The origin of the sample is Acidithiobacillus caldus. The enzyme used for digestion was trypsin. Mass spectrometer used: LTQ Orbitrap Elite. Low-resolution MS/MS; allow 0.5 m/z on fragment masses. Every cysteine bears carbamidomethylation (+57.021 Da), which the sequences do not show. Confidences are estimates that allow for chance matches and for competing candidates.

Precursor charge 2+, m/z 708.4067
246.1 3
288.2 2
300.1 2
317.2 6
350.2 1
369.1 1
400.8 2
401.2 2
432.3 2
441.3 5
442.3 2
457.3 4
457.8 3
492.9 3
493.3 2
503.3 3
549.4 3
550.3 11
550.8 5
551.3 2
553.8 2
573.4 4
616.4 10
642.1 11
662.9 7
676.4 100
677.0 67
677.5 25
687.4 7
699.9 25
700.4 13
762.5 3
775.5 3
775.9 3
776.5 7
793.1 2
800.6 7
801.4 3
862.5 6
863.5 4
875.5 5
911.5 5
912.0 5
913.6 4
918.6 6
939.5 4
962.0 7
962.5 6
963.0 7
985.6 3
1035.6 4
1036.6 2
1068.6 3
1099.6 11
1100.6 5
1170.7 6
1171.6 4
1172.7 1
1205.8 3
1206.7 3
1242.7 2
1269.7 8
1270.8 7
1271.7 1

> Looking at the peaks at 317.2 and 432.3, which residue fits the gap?
Here the gap is 115.1, a match for aspartate (D) with its residue mass of 115.0.

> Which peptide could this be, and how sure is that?
M(+15.99)LRGVNILADAVK (confidence 99%)

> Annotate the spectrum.
y2 = 246.1, y3 = 317.2, y4 = 432.3, y5 = 503.3, b10++ = 550.3, b5 = 573.4, y6 = 616.4, b6 = 687.4, b7 = 800.6, b7 isotope = 801.4, b8 = 913.6, b10 = 1099.6, b10 isotope = 1100.6, b11 = 1170.7, b11 isotope = 1171.6, b12 = 1269.7, b12 isotope = 1270.8

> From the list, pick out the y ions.
y2, y3, y4, y5 and y6.

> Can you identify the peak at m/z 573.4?
The signal at m/z 573.4 is annotated b5: the first 5 residues (MLRGV), charge 1+.

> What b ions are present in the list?
b5, b6, b7, b8, b10, b11 and b12.